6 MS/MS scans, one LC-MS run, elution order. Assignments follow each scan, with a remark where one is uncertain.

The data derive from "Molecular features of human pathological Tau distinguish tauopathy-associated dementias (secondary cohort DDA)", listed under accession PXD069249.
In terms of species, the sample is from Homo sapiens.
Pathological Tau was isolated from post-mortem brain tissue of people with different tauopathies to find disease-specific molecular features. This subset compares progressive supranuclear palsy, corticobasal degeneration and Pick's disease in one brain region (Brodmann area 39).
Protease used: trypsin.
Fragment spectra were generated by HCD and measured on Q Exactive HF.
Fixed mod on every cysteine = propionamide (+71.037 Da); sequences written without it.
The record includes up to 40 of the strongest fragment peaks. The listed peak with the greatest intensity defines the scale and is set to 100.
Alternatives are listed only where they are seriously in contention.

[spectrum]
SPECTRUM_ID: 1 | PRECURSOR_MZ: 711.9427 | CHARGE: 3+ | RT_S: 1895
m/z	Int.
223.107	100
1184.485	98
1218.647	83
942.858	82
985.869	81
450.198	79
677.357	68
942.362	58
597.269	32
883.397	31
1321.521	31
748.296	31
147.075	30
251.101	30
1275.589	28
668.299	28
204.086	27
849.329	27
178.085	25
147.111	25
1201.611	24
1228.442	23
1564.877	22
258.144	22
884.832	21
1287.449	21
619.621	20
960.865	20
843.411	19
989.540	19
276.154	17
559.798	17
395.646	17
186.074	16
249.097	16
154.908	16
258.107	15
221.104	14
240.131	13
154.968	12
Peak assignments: y1 +K = 147.11 | y2 +E = 276.15 | y3 +C = 450.20 | y4 +F = 597.27 | y5 +A = 668.30 | y7 +SQ = 883.40 | y10 +GED = 1184.49 | y11 +H = 1321.52 | y12²⁺ +C = 748.30 | y14²⁺ +SD = 849.33 | y15²⁺ +A = 884.83 | y16²⁺ +D = 942.36 | y17²⁺ +S = 985.87 | b2 +YS = 251.10 | y2-H2O = 258.14 | a2 = 223.11 | y16²⁺ iso1 = 942.86
Peptide call: YSDASDCHGEDSQAFCEK
How sure: confident, 99%

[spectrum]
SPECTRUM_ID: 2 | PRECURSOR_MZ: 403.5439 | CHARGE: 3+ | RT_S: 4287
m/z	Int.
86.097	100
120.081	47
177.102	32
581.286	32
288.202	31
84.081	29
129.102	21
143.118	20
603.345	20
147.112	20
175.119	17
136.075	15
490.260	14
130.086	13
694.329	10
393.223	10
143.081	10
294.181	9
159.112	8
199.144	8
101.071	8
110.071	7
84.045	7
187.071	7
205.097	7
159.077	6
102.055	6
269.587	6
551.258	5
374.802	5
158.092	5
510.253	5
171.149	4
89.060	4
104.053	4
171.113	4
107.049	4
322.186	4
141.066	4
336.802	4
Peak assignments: y1 +K = 147.11 | y2 +F = 294.18 | y4 +SE = 510.25 | y5 +A = 581.29 | b2 +GL = 171.11 | y1-H2O = 129.10 | y1-NH3 = 130.09 | a2 = 143.12 | SA-H2O internal = 141.07 | AA internal = 143.08 | SA internal = 159.08 | GE internal = 187.07 | immonium E-H2O = 84.05 | immonium K-NH3 = 84.08 | immonium L/I = 86.10 | immonium E = 102.06 | immonium F = 120.08
Peptide call: GLGEISAASEFK
How sure: fairly confident, 90%

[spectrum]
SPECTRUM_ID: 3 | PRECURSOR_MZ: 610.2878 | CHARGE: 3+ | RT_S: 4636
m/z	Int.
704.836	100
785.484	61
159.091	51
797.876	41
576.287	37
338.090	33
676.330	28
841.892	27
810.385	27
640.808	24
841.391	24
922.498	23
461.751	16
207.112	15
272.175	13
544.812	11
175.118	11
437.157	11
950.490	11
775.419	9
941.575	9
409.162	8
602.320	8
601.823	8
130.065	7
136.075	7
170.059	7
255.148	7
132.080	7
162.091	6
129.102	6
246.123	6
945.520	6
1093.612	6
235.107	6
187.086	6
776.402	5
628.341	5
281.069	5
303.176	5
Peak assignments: y1 +R = 175.12 | y8 = 810.39 | y11²⁺ +GQR = 576.29 | y12²⁺ +E = 640.81 | y13²⁺ +A = 676.33 | y14²⁺ +G = 704.84 | y15²⁺ +W = 797.88 | y16²⁺ +S = 841.39 | b2 +FS = 235.11 | a2 = 207.11 | immonium Y = 136.08 | immonium W = 159.09 | y16²⁺ iso1 = 841.89
Peptide call: FSWGAEGQRPGFGYGGR
How sure: confident, 99%

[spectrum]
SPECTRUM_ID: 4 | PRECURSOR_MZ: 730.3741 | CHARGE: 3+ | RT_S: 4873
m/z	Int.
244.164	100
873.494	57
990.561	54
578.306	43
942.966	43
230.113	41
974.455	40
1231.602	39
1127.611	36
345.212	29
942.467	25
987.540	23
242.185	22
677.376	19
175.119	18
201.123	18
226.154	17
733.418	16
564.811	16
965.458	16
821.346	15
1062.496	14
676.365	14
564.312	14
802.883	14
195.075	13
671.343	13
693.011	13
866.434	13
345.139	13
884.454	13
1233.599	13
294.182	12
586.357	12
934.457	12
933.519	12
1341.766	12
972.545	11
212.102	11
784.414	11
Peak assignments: y2 +PK = 244.16 | y3 +T = 345.21 | y5 +LQ = 586.36 | y6 +F = 733.42 | y9 +GSL = 990.56 | y10 +H = 1127.61 | y10²⁺ = 564.31 | y17²⁺ = 974.46 | b2 +LK = 242.19 | b7 = 821.35 | b9 +LQ = 1062.50 | y2-H2O = 226.15 | y9-H2O = 972.55 | y12-NH3²⁺ = 676.37 | y17-CH4SO²⁺ = 942.47 | y17-H2O²⁺ = 965.46 | SL internal = 201.12 | QT-H2O internal = 212.10 | QT internal = 230.11 | y10²⁺ iso1 = 564.81 | y17-CH4SO²⁺ iso1 = 942.97
Peptide call: LKGEM[Oxidation]MDLQHGSLFLQTPK
How sure: tentative, 45%
Other contenders: LKGEMM[Oxidation]DLQHGSLFLQTPK (tentative, 45%)
These differ only in where the modification sits.

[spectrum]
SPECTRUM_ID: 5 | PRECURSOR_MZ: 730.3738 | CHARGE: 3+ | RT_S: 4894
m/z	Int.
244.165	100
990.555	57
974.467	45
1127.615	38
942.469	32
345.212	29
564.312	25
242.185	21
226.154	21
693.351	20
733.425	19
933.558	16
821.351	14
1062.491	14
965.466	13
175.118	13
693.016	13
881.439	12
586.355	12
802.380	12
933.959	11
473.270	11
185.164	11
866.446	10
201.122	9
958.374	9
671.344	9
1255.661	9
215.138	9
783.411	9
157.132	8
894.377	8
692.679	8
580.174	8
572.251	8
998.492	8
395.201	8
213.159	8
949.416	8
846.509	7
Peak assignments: y2 +PK = 244.17 | y3 +T = 345.21 | y4 +Q = 473.27 | y5 +L = 586.36 | y6 +F = 733.43 | y7 +L = 846.51 | y9 +GS = 990.56 | y10 +H = 1127.62 | y10²⁺ = 564.31 | y11 +Q = 1255.66 | y15²⁺ = 881.44 | y17²⁺ +GE = 974.47 | y18³⁺ +K = 692.68 | b2 +LK = 242.19 | b7 = 821.35 | b9 +LQ = 1062.49 | b14²⁺ = 802.38 | y2-H2O = 226.15 | y17-CH4SO²⁺ = 942.47 | y17-H2O²⁺ = 965.47 | b9-CH4SO = 998.49 | SL internal = 201.12 | HGSL internal = 395.20 | y18³⁺ iso1 = 693.02 | y18³⁺ iso2 = 693.35
Peptide call: LKGEMM[Oxidation]DLQHGSLFLQTPK
How sure: tentative, 55%
Other contenders: LKGEM[Oxidation]MDLQHGSLFLQTPK (tentative, 45%)
These differ only in where the modification sits.

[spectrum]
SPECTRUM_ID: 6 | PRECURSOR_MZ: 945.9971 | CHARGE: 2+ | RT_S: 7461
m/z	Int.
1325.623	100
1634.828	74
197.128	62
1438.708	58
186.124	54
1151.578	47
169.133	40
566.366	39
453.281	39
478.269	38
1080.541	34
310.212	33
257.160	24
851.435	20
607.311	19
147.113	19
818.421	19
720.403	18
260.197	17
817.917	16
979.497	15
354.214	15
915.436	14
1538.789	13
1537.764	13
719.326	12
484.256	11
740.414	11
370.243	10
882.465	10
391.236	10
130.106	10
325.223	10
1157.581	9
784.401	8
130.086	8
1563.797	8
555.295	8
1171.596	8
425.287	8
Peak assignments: y1 +K = 147.11 | y2 +I = 260.20 | y3 +M = 391.24 | y4 +S = 478.27 | y5 +E = 607.31 | y7 +ML = 851.44 | y8 +Q = 979.50 | y9 +T = 1080.54 | y10 +A = 1151.58 | y11 +C = 1325.62 | y12 +I = 1438.71 | y13 +V = 1537.76 | y14 +P = 1634.83 | y14²⁺ = 817.92 | b3 +AGK = 257.16 | b4 +P = 354.21 | b5 +V = 453.28 | b6 +I = 566.37 | b7 +C = 740.41 | b11 = 1171.60 | y1-NH3 = 130.09 | a5 = 425.29 | PV-CO internal = 169.13 | GK internal = 186.12 | PV internal = 197.13 | PVI internal = 310.21 | KPV internal = 325.22 | PVIC internal = 484.26 | PVICA internal = 555.30 | y14²⁺ iso1 = 818.42
Peptide call: AGKPVICATQMLESMIK
How sure: confident, 99%